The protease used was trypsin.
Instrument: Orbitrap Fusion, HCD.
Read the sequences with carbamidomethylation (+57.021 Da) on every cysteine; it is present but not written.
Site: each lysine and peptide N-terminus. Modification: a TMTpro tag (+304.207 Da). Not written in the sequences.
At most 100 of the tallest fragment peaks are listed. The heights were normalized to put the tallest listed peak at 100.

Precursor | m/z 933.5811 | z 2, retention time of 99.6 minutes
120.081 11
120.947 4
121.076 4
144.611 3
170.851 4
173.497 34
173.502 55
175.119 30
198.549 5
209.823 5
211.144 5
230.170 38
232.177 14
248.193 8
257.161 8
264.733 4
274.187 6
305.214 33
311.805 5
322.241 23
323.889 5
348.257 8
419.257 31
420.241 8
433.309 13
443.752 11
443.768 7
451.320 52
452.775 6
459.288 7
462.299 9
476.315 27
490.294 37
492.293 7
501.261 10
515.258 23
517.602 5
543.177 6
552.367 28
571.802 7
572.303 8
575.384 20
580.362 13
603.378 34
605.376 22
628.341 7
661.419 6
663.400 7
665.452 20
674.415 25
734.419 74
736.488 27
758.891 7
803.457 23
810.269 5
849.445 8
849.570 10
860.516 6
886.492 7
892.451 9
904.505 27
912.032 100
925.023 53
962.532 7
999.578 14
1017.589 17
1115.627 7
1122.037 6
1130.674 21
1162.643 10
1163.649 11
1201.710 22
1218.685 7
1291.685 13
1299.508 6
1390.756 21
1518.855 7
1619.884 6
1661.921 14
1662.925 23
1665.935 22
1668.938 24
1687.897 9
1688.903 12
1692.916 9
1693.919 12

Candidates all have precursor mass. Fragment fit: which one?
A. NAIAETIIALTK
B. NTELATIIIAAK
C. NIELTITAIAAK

A = NAIAETIIALTK. Matched b and y ions per candidate: 14 for A, 2 for B and 2 for C.

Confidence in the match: high, 99%
Matched peaks:
cleaved tag	305.214
b1	419.257
y1-H2O	433.309
y1	451.320
a2	462.299
b2	490.294
y2	552.367
a3	575.384
b3	603.378
y3	665.452
b4	674.415
y4	736.488
b5	803.457
y5	849.570
b6-H2O	886.492
b6	904.505
b7-H2O	999.578
b7	1017.589
b8	1130.674
b9	1201.710